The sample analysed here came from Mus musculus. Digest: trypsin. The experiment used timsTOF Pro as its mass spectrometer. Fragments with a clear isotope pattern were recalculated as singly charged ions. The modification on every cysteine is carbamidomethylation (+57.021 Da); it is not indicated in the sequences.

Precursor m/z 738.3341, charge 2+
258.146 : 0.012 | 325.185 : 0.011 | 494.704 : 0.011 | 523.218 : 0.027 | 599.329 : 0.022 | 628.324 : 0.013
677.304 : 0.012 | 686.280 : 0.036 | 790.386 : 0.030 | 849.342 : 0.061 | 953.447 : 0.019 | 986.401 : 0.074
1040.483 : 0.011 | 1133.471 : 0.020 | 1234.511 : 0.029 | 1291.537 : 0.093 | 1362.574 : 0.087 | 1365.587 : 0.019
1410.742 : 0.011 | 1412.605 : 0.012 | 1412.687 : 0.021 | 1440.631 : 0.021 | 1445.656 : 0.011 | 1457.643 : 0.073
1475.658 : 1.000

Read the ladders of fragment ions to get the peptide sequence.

With m/z 738.3341 and charge 2+, the precursor has a neutral mass of 1474.654 Da.

y ladder from the C-terminus, baseline water + proton = 19.018:
y? 523.218: +504.200 = a gap of unknown composition
y? 686.280: +163.062 = Y
y? 849.342: +163.062 = Y
y? 986.401: +137.059 = H
y? 1133.471: +147.070 = F
y? 1234.511: +101.040 = T
y? 1291.537: +57.026 = G
y? 1362.574: +71.037 = A
The gap from the last y ion to the whole peptide (MH+) is 113.09, which corresponds to L/I

From a start of one proton (1.007), the b ions read from the N-terminal end:
b? 790.386: +789.379 = a gap of unknown composition
b? 953.447: +163.061 = Y
b? 1040.483: +87.036 = S
From the final b ion to the whole peptide (MH+ minus water): 417.17 = a gap of unknown composition

Together the steps give LAGTFHYYS[gap 417.17], with each open stretch written as its mass. L stands for leucine or isoleucine, which have the same mass.

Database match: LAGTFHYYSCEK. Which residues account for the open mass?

- C(cam)EK: calculated 417.168, observed 417.17
Peptide mass: 1474.655 Da (calculated).

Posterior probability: 0.99
Labelled peaks: 258.146 (y2-H2O+), 325.185 (b4-H2O+), 523.218 (y4+), 686.280 (y5+), 790.386 (b7+), 849.342 (y6+), 953.447 (b8+), 986.401 (y7+), 1040.483 (b9+), 1133.471 (y8+), 1234.511 (y9+), 1291.537 (y10+), 1362.574 (y11+), 1475.658 (parent+)